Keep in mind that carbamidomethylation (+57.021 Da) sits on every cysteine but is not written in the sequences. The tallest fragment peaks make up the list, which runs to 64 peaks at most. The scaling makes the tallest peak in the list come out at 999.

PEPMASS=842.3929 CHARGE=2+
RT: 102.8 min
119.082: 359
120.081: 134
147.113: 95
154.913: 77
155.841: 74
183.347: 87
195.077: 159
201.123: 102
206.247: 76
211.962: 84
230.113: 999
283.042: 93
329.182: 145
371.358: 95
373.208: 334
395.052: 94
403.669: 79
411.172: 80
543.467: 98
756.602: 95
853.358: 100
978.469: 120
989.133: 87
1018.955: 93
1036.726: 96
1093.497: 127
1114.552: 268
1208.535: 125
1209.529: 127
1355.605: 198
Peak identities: 120.08 [imm. F] | 147.11 [y1] | 230.11 [b2] | 329.18 [b3] | 373.21 [y3] | 853.36 [b7] | 978.47 [y8] | 1093.50 [y9] | 1208.54 [y10] | 1209.53 [y10 isotope] | 1355.61 [y11]
Proposed sequence: TQVFN[+0.9840]DFSELEPEK (99%)
Matched intensity: 53%
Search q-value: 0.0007
From protein: Alpha-1,4 glucan phosphorylase (PYGL, A0A671WE08)
Species: Sparus aurata

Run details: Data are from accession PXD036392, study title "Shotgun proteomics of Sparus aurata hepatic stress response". Sampled organism(s): Sparus aurata. Protein digestion was performed with trypsin. Instrument of acquisition: Q Exactive.